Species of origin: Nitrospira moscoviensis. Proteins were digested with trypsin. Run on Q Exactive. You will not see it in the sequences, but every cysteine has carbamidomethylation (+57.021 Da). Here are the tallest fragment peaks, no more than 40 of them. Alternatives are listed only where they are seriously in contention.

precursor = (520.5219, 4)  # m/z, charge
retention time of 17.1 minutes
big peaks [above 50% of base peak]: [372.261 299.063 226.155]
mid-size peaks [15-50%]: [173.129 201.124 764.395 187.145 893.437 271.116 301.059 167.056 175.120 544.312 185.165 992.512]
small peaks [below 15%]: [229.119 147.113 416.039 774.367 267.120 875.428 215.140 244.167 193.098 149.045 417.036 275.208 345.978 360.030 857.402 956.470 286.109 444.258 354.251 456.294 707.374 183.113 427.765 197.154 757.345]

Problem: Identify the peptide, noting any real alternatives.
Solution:
  VTIDKDNSTIVEGYGDPKK - 0.99

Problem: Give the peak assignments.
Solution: 147.113: y1; 173.129: a2; 183.113: b2-H2O; 187.145: internal-TI-CO; 201.124: b2; 215.140: internal-TI; 226.155: internal-PK; 229.119: internal-ID; 275.208: y2; 354.251: y3-H2O; 372.261: y3; 544.312: y5; 707.374: y6; 764.395: y7; 875.428: y8-H2O; 893.437: y8; 956.470: b9-H2O; 992.512: y9

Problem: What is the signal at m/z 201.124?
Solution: It is b2 at m/z 201.124: the first 2 residues (VT), charge 1+.

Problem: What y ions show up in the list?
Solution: y1, y2, y3, y5, y6, y7, y8 and y9.

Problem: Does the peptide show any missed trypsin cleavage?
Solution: After K5 and K18; 2 in total.

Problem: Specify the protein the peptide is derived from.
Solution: Chaperonin GroEL (groEL, A0A0K2G9S5), residues 322 to 340.